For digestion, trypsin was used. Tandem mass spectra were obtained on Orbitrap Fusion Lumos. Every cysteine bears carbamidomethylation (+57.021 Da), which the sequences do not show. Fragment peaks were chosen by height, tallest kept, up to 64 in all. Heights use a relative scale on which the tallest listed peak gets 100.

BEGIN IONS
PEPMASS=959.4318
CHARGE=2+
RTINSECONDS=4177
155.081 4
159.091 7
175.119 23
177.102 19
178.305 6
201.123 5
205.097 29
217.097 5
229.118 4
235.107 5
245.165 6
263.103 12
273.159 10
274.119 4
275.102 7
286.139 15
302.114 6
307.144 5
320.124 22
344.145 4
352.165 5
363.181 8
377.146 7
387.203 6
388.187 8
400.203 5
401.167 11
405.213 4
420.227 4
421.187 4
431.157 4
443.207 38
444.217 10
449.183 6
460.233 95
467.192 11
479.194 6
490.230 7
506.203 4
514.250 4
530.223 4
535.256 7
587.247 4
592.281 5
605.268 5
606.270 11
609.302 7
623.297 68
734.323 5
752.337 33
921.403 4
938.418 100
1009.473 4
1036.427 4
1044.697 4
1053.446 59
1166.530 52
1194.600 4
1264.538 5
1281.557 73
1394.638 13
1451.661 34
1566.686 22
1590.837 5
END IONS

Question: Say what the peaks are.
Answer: 175.119 (y1 +R), 363.181 (y3 +GM), 460.233 (y4 +P), 623.297 (y5 +Y), 938.418 (y7 +WE), 1053.446 (y8 +D), 1281.557 (y10 +DL), 1394.638 (y11 +L), 1451.661 (y12 +G), 1566.686 (y13 +D), 205.097 (b2 +FG), 352.165 (b3 +F), 467.192 (b4 +D), 443.207 (y4-17), 606.270 (y5-17), 1036.427 (y8-17), 1264.538 (y10-17), 449.183 (b4-18), 506.203 (b5-18), 177.102 (a2), 155.081 (int PG), 201.123 (int LD-28), 229.118 (int LD), 235.107 (int FD-28), 263.103 (int FD), 274.119 (int DW-28), 286.139 (int DGL), 302.114 (int DW), 320.124 (int GFD), 344.145 (int DLD), 377.146 (int GFDG), 401.167 (int DGLD), 431.157 (int DWE), 479.194 (int WEY), 530.223 (int DLDW), 159.091 (imm(W))

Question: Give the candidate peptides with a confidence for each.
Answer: FGFDGLDLDWEYPGMR (99%)

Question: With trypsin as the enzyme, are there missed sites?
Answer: It has none.